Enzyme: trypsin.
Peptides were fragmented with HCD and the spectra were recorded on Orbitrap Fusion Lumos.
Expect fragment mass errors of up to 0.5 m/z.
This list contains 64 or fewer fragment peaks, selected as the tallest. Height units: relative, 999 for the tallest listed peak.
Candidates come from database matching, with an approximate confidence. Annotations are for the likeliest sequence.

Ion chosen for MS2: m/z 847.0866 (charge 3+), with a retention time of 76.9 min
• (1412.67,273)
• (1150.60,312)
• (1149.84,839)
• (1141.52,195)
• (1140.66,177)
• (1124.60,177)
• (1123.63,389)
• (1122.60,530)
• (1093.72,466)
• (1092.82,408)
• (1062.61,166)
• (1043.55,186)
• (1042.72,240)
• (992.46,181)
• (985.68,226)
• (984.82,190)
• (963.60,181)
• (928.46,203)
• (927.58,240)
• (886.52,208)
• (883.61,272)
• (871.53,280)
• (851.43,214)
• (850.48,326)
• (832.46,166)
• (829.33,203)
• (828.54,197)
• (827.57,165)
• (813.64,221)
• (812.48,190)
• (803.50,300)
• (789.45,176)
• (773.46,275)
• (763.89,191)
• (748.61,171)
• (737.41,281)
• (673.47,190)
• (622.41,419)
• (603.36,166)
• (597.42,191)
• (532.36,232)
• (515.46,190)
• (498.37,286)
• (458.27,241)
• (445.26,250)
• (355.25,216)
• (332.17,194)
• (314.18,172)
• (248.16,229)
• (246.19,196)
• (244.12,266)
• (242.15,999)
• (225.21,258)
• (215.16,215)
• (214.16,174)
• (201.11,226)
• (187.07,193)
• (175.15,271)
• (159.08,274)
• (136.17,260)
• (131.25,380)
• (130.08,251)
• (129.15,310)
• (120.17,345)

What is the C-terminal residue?
Lysine, symbol K.

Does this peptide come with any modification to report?
Yes, it bears carbamidomethylation on C11, carbamidomethylation on C12 and carbamidomethylation on C18.

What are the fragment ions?
y2 +TK 248.16; y5 +TC[+57.0215]L 622.41; y6 +D 737.41; y7 +L 850.48; y8 +L 963.60; y11 +C[+57.0215]C[+57.0215]E 1412.67; y13++ +KI 827.57; y15++ +LS 927.58; y17++ +DD 1042.72; y19++ +LT 1149.84; b2 +LQ 242.15; b3 +L 355.25; b8 886.52; y1-H2O 129.15; y7-H2O 832.46; y19-H2O++ 1140.66; b2-NH3 225.21; a2 214.16; y18++ or y9 1092.82; y7 iso1 851.43

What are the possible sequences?
LQLTDDLSKIC[+57.0215]C[+57.0215]ELLDTC[+57.0215]LTK
Confidence: 99%

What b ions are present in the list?
b2, b3 and b8.

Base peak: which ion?
You are looking at b2 at m/z 242.15, which corresponds to the first 2 residues (LQ), charge 1+.

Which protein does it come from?
PPM-type phosphatase domain-containing protein (A0A913WUE5), residues 261 to 281.